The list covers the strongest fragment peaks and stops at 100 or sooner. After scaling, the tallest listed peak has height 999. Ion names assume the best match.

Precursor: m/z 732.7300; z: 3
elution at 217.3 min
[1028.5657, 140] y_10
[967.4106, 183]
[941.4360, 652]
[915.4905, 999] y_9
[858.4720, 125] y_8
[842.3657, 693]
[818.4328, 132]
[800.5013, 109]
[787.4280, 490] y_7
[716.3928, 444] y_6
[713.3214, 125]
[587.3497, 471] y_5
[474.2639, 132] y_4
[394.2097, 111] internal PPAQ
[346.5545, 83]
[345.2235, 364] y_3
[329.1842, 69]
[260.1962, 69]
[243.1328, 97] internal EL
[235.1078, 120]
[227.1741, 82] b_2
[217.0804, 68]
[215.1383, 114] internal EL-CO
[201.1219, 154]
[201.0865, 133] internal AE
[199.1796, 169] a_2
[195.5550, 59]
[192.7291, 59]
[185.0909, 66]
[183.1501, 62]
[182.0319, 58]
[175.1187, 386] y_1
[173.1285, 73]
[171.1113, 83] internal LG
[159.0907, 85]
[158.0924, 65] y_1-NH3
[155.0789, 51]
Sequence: LLPPAQDGFEVLGAAELEAVR selected as M+1
Est. probability: 90%
Calculated monoisotopic mass: 2194.1634 Da
Protein: Immunity-related GTPase family Q protein (IRGQ, Q8WZA9)
Protein positions: 178-198
Order not fixed by the main ion series: P3-V11, A19-V20

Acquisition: The sample derives from Homo sapiens. Sample conditions: material: colon mucosa biopsy (sigmoid); clinical group: healthy control; method: nanoLC C18, Q Exactive Plus, positive DDA, label-free. The peptides result from digestion with trypsin. Fragmentation: HCD.